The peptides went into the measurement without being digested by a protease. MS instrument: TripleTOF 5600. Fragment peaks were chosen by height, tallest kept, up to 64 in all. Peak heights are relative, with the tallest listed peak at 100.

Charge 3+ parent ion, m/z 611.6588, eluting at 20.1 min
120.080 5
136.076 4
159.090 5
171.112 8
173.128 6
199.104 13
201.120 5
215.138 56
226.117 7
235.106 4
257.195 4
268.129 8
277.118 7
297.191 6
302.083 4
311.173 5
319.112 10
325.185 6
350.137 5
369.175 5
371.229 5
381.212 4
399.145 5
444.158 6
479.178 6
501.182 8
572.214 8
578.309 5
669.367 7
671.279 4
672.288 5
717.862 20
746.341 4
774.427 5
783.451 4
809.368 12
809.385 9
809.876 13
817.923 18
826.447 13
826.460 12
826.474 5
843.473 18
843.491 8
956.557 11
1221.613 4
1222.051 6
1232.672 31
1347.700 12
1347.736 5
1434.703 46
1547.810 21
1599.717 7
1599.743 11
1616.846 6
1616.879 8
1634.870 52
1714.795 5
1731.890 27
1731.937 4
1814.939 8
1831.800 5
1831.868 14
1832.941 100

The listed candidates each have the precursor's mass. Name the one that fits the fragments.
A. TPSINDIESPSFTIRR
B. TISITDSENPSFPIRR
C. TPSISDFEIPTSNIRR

C fits best.

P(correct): 99%
Marked peaks:
- parent, 1832.941
- y14, 1634.870
- y12, 1434.703
- y10, 1232.672
- y15, 1731.890
- y13, 1547.810
- y12 2+, 717.862
- y7, 843.473
- y14 2+, 817.923
- y14-NH3 2+ isotope, 809.876
- b2, 199.104
- y7-NH3, 826.447
- y11, 1347.700
- y8, 956.557
- y14-NH3 2+, 809.385
- b3-H2O, 268.129
- a2, 171.112
- internal FE, 277.118
- internal PTSNIR, 669.367
- y14-H2O, 1616.846
- internal SDFE, 479.178
- internal SI-CO, 173.128
- immonium F, 120.080
- internal SI, 201.120
- internal SDF, 350.137
- y13 2+, 774.427
- b4-H2O, 381.212